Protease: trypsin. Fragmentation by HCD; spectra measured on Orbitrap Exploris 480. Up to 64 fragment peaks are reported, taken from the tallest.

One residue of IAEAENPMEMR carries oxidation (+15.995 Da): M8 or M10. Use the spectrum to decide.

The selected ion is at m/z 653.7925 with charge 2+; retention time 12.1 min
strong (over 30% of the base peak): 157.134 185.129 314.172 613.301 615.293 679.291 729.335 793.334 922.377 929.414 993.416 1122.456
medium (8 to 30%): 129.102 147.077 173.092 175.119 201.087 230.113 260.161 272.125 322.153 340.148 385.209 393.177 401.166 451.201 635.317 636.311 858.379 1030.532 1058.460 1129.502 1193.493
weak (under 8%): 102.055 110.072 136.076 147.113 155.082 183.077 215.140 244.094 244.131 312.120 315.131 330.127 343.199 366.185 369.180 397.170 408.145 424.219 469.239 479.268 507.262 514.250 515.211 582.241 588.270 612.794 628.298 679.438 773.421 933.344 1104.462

It is on M10, making the peptide IAEAENPMEM[Oxidation]R. Putting the modification on M10 matches y2 at 322.153 and y3 at 451.201; putting it on M8 does not.

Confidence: 0.98
Peak labels: 175.119 [y1], 322.153 [y2], 451.201 [y3], 582.241 [y4], 679.291 [y5], 340.148 [y5²⁺], 793.334 [y6], 397.170 [y6²⁺], 922.377 [y7], 993.416 [y8], 1122.456 [y9], 1193.493 [y10], 185.129 [b2], 314.172 [b3], 385.209 [b4], 514.250 [b5], 628.298 [b6], 615.293 [y5-CH4SO], 729.335 [y6-CH4SO], 858.379 [y7-CH4SO], 929.414 [y8-CH4SO], 1058.460 [y9-CH4SO], 1129.502 [y10-CH4SO], 157.134 [a2], 173.092 [internal AE-CO], 183.077 [internal AE-H2O], 201.087 [internal AE], 244.094 [internal EN], 272.125 [internal AEA], 312.120 [internal EAE-H2O], 315.131 [internal AEN], 330.127 [internal EAE], 401.166 [internal AEAE], 102.055 [imm. E]